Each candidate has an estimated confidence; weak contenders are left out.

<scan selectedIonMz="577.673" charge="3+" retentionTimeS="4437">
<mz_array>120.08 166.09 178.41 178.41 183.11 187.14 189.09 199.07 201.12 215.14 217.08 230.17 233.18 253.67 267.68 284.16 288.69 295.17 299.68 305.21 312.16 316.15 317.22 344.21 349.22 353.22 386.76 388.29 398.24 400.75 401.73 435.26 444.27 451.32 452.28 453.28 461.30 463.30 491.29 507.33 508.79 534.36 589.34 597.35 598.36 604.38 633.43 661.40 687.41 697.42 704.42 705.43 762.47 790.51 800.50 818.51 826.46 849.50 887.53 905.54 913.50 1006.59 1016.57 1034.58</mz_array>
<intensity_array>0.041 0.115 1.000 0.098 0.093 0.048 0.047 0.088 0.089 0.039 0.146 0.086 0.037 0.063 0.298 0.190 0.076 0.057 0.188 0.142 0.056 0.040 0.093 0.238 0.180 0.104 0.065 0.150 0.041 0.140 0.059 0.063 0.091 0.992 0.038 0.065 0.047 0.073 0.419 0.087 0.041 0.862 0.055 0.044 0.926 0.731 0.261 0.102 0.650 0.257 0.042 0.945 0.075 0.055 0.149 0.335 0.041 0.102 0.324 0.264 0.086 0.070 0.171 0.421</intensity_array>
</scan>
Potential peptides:
- (+304.21)-WLTLSEVM(+15.99)K(+304.21) (99%)
Modifications: a TMTpro tag on the N-terminus, oxidation on M8 and a TMTpro tag on K9
Molecular formula: C67[13C]14H133N13[15N]4O21S
Explained intensity: 75%
Source protein: Rhophilin-2 (RHPN2, Q8IUC4)
Residues: 568-576
Precursor neutral mass: 1729.997 Da
Order not shown by the fragments: none
Annotation: y1 (451.32), b3 (705.43), y2 (598.36), y2-CH4SO (534.36), b2 (604.38), b3-H2O (687.41), b6 (1034.58), b1 (491.29), b4 (818.51), b5-H2O (887.53), y2-CH4SO^2 (267.68), b5 (905.54), y3-CH4SO (633.43), y3 (697.42), y2^2 (299.68), y3^2 (349.22), b6-H2O (1016.57), b4-H2O (800.50), internal SE (217.08), intact tag (305.21), y5-CH4SO (849.50), internal LS-H2O (183.11), y3-CH4SO^2 (317.22), internal LS (201.12), internal SE-H2O (199.07), y5 (913.50), y4-CH4SO (762.47), a1 (463.30), a6 (1006.59), a4 (790.51), internal LT-CO (187.14), internal SE-CO (189.09), y4 (826.46), internal SEV (316.15), internal LT (215.14)

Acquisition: The sample is from Homo sapiens. Sample conditions: strain: HCT116; material: cell lysate; extract: soluble fraction after 48-58 °C heat gradient; multiplexed treatments: water control, O-acetyl-ADP-ribose, ADP-ribose, nicotinamide, NAD, AMP (1 mM each). Proteins were subjected to digestion with trypsin. Mass spectrometer: Orbitrap Fusion Lumos. Fragmentation method: HCD.